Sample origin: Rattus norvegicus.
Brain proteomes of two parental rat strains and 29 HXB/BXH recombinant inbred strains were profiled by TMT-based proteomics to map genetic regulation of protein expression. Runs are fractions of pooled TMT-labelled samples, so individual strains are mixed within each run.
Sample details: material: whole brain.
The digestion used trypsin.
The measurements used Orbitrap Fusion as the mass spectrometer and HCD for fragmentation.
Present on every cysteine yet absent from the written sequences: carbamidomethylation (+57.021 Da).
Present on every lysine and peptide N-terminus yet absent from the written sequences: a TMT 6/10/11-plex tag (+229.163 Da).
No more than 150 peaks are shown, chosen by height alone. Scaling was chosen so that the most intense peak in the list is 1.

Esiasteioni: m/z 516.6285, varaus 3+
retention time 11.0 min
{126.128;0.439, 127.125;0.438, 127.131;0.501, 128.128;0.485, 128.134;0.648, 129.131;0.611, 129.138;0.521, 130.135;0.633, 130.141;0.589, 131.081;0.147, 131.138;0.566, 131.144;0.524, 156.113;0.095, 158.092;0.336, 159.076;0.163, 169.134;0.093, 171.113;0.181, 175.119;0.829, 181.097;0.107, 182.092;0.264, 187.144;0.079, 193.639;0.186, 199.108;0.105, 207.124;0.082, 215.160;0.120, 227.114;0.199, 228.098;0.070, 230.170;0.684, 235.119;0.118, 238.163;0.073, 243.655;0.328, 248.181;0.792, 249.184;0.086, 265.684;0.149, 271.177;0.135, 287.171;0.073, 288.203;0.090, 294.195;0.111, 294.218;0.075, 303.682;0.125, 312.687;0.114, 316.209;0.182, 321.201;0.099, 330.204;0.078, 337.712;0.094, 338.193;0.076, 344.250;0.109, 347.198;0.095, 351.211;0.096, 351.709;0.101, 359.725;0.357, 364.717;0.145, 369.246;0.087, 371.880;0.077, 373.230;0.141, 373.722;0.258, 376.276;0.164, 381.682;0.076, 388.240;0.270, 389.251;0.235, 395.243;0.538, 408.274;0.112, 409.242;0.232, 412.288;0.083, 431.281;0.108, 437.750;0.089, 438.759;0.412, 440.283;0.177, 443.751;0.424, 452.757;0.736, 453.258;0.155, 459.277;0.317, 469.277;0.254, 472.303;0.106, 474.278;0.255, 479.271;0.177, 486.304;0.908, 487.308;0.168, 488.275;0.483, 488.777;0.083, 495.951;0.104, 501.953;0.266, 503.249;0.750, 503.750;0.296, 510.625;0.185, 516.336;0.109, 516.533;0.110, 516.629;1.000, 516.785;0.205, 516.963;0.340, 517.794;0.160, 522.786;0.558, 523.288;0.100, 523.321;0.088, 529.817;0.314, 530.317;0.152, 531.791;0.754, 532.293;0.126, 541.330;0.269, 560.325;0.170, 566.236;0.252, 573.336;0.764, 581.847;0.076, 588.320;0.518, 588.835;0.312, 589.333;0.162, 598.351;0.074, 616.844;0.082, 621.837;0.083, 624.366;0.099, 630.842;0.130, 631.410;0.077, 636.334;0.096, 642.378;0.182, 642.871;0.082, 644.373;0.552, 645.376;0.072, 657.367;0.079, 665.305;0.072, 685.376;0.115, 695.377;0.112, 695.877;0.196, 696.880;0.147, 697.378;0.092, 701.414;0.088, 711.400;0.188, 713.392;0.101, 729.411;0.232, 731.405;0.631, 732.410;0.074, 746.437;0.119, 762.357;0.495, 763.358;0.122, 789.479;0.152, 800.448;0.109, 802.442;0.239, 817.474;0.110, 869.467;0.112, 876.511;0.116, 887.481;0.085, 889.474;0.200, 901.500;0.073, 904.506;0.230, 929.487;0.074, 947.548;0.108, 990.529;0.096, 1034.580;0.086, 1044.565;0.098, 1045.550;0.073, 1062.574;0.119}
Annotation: 175.12 y1 +R; 288.20 y2 +L; 389.25 y3 +T; 486.30 y4 +P; 243.66 y4^2+; 573.34 y5 +S; 287.17 y5^2+; 644.37 y6 +A; 731.41 y7 +S; 802.44 y8 +A; 889.47 y9 +S; 990.53 y10 +T; 193.64 b1^2+ +R; 330.20 b4^2+ +ATT; 746.44 b5 +S; 373.72 b5^2+; 817.47 b6 +A; 409.24 b6^2+; 904.51 b7 +S; 452.76 b7^2+; 488.28 b8^2+ +A; 1062.57 b9 +S; 531.79 b9^2+; 630.84 b11^2+ +PT; 158.09 y1-NH3; 271.18 y2-NH3; 469.28 y4-NH3; 713.39 y7-H2O; 440.28 b2-NH3; 541.33 b3-NH3; 642.38 b4-NH3; 321.20 b4-H2O^2+; 729.41 b5-NH3; 364.72 b5-H2O^2+; 800.45 b6-NH3; 887.48 b7-NH3; 443.75 b7-H2O^2+; 479.27 b8-H2O^2+; 1044.57 b9-H2O; 1045.55 b9-NH3; 522.79 b9-H2O^2+; 621.84 b11-H2O^2+; 789.48 a6; 876.51 a7; 1034.58 a9; 510.63 prec-H2O^3+; 516.63 prec^3+; 131.08 SA-CO internal; 159.08 SA internal; 171.11 PT-CO internal; 181.10 PT-H2O internal; 199.11 PT internal; 230.17 tag ion; 126.13 tag reporter; 127.13 tag reporter; 127.13 tag reporter; 128.13 tag reporter; 128.13 tag reporter; 129.13 tag reporter; 129.14 tag reporter; 130.14 tag reporter; 130.14 tag reporter; 131.14 tag reporter; 131.14 tag reporter; 453.26 b7^2+ iso1; 487.31 y4 iso1; 488.78 b8^2+ iso1; 516.96 prec^3+ iso1; 523.29 b9-H2O^2+ iso1; 532.29 b9^2+ iso1; 645.38 y6 iso1; 732.41 y7 iso1
Potential peptides: {"RATTSASASPTLR": "99%"}
Modifications: only the fixed ones
Calculated mass: 1546.8630 Da
Mass error: +0.4 ppm
Matched intensity: 62%
Cleavages seen: 11 of 12
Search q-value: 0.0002
Protein's organism: Rattus norvegicus
Neutral mass: 1546.864 Da
Residues the ladder does not order: A2-T3